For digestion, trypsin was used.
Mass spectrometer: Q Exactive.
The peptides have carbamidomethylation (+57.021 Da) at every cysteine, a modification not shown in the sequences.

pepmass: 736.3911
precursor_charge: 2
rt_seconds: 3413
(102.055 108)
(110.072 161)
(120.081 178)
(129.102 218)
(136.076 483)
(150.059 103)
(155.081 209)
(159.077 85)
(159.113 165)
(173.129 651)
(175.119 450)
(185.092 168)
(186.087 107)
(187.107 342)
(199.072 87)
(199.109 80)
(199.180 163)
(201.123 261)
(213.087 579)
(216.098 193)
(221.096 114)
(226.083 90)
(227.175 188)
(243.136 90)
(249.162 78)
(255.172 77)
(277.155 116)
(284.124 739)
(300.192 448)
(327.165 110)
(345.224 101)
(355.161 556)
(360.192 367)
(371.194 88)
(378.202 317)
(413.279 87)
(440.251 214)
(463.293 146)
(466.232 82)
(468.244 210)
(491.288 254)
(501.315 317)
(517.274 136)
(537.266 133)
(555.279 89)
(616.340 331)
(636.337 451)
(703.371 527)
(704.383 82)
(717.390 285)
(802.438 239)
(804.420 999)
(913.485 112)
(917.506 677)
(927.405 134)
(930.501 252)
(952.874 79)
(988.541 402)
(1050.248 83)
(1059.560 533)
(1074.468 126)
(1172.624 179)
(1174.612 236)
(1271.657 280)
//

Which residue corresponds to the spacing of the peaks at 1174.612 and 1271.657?
The separation is 97.045, consistent with proline (P) at residue mass 97.053.

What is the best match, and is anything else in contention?
SLPDAALSTVQVDR
Reliability: 0.99

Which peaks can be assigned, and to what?
173.129 a2, 175.119 y1, 201.123 b2, 284.124 PDA internal, 355.161 PDAA internal, 371.194 DAAL internal, 466.232 b5-H2O, 468.244 PDAAL internal, 517.274 y4, 537.266 b6-H2O, 555.279 b6, 616.340 y5, 636.337 y12^2, 717.390 y6, 804.420 y7, 917.506 y8, 988.541 y9, 1174.612 y11, 1271.657 y12

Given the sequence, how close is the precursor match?
Error in ppm: -0.1 (calculated m/z 736.3912).

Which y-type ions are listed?
y1, y4, y5, y6, y7, y8, y9, y11 and y12.

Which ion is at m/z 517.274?
The signal at m/z 517.274 corresponds to y4, namely the last 4 residues (QVDR), charge 1+.